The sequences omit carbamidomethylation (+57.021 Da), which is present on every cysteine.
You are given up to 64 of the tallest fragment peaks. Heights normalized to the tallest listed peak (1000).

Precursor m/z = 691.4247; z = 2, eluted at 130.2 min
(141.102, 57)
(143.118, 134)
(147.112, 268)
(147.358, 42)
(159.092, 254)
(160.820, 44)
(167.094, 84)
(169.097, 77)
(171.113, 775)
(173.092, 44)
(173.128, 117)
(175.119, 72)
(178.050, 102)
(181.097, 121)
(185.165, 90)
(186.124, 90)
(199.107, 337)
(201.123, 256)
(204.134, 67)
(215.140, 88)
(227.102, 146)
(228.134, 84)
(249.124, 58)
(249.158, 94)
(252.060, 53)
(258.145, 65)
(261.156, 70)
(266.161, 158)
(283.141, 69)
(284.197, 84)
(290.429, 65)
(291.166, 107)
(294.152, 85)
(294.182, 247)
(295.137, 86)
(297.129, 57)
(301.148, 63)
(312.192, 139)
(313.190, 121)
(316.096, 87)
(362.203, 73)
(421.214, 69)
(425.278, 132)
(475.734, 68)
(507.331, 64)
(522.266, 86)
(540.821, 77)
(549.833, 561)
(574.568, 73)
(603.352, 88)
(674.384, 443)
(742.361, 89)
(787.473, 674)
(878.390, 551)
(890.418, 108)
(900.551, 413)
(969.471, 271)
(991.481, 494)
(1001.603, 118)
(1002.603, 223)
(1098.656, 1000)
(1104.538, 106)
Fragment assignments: y1 +K (147.11), y2 +G (204.13), y3 +S (291.17), y4 +A (362.20), y6 +QI (603.35), y7 +A (674.38), y8 +I (787.47), y9 +I (900.55), y10 +T (1001.60), y11 +P (1098.66), y11^2 (549.83), b2 +AV (171.11), b3 +I (284.20), y2-H2O (186.12), y11-H2O^2 (540.82), a2 (143.12), int(PT-H2O) (181.10), int(PT) (199.11), int(TI) (215.14), int(IPT-H2O) (294.18), int(IPT) (312.19), int(IAQ) (313.19), int(IPTI) (425.28)
Putative IDs:
  AVIPTIIAQIASGK [very high, 99%]
PTMs: none
Elemental formula: C63H112N16O18
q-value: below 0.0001
Order not shown by the fragments: A1-V2, Q9-I10

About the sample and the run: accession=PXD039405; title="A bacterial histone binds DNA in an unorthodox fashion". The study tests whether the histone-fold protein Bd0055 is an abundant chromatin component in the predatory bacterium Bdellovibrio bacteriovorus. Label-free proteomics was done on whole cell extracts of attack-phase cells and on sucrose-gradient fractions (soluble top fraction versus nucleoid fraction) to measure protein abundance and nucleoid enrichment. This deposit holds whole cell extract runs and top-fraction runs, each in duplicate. Proteins were proteolysed with trypsin. Acquired with HCD fragmentation.